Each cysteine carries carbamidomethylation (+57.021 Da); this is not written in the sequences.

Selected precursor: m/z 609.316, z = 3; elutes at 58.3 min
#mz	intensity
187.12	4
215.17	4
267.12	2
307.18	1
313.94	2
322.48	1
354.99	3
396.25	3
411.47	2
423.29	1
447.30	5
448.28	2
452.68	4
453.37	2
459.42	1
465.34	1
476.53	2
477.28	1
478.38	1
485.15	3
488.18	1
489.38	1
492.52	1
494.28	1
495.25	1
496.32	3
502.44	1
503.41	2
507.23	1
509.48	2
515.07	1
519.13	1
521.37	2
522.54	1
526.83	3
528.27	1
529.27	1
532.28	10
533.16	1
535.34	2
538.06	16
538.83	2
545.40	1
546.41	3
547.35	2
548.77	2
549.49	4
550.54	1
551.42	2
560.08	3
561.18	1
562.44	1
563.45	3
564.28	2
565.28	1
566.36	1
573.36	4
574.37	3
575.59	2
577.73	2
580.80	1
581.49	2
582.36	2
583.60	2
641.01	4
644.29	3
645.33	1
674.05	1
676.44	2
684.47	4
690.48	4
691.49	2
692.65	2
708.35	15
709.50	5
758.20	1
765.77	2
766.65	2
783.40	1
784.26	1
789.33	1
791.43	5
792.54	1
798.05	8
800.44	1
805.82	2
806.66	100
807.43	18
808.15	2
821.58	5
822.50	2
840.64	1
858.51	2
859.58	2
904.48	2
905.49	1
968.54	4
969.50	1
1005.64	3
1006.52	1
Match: TLPFSPSQFLNFWNK
Certainty: confident
Calculated mass: 1824.9199 Da
Intensity explained: 46%
Backbone bonds with an ion: 8 of 14
Taxon: Homo sapiens
Order taken from the database: T1-L2, P3-F4, P6-S7, N11-F12, W13-K15
Peaks accounted for:
mz,ion
187.12,a2
215.17,b2
447.30,y3
448.28,y3+i
546.41,b5
548.77,y8²⁺
641.01,y10²⁺
684.47,y11²⁺
708.35,y5
709.50,y5+i
806.66,y13²⁺
821.58,y6
822.50,y6+i
858.51,b8
859.58,b8+i
968.54,y7
969.50,y7+i
1005.64,b9
1006.52,b9+i

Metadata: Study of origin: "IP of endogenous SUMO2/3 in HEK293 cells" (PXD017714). The sample comes from Homo sapiens. Experimental condition: strain: HEK293 Flp-In T-REx; material: cells; genotype: tetracycline-inducible BirA*-glucocorticoid receptor (wild type GR); treatment: vehicle (ethanol); time: 2 h; temperature: 37 °C (no heat shock); extract: SUMO2/3 immunoprecipitation. Protease used: trypsin. The instrument in this experiment was LTQ Orbitrap Elite; ions were fragmented by CID. Fragment tolerance: 0.5 m/z.